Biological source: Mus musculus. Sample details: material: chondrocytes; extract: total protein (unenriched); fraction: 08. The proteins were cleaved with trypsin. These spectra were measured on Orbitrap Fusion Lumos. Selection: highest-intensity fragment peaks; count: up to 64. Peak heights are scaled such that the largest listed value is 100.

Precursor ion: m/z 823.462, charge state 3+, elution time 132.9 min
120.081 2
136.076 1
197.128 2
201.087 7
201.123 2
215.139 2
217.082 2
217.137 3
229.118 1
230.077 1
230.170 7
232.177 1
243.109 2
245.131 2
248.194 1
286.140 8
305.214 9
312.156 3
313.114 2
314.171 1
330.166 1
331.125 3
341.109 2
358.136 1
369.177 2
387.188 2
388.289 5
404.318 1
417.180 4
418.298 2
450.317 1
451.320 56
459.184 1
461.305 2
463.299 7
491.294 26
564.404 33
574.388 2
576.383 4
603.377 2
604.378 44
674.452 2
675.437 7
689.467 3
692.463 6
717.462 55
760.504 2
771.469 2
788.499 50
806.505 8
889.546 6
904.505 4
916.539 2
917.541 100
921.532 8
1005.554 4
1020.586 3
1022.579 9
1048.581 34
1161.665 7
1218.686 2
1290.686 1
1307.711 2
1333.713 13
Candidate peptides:
- [TMTpro]-WLLAEMLGDLTDNQLK[TMTpro], probability 99%
PTMs: a TMTpro tag on the N-terminus and a TMTpro tag on K16
Chemical formula: C99[13C]14H184N22[15N]4O32S
Monoisotopic mass: 2467.3642 Da
Matched intensity: 94%
Bonds covered: 15 of 15
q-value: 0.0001
Source protein: Eukaryotic translation initiation factor 3 subunit K (Eif3k, Q9DBZ5)
Matched peaks: 451.320 = y1 | 564.404 = y2 | 692.463 = y3 | 806.505 = y4 | 921.532 = y5 | 1022.579 = y6 | 1307.711 = y9 | 491.294 = b1 | 604.378 = b2 | 717.462 = b3 | 788.499 = b4 | 917.541 = b5 | 1048.581 = b6 | 1161.665 = b7 | 1218.686 = b8 | 1333.713 = b9 | 674.452 = y3-H2O | 675.437 = y3-NH3 | 904.505 = y5-NH3 | 1005.554 = y6-NH3 | 1290.686 = y9-NH3 | 463.299 = a1 | 576.383 = a2 | 689.467 = a3 | 760.504 = a4 | 889.546 = a5 | 1020.586 = a6 | 197.128 = int LT-H2O | 201.087 = int AE | 201.123 = int DL-CO | 215.139 = int LT | 217.082 = int TD | 217.137 = int ML-CO | 229.118 = int DL | 230.077 = int DN | 243.109 = int NQ | 245.131 = int ML | 286.140 = int LGD | 312.156 = int DLT-H2O | 313.114 = int TDN-H2O | 314.171 = int LAE | 330.166 = int DLT | 331.125 = int TDN | 358.136 = int DNQ | 387.188 = int GDLT | 417.180 = int MLGD | 459.184 = int TDNQ | 305.214 = whole tag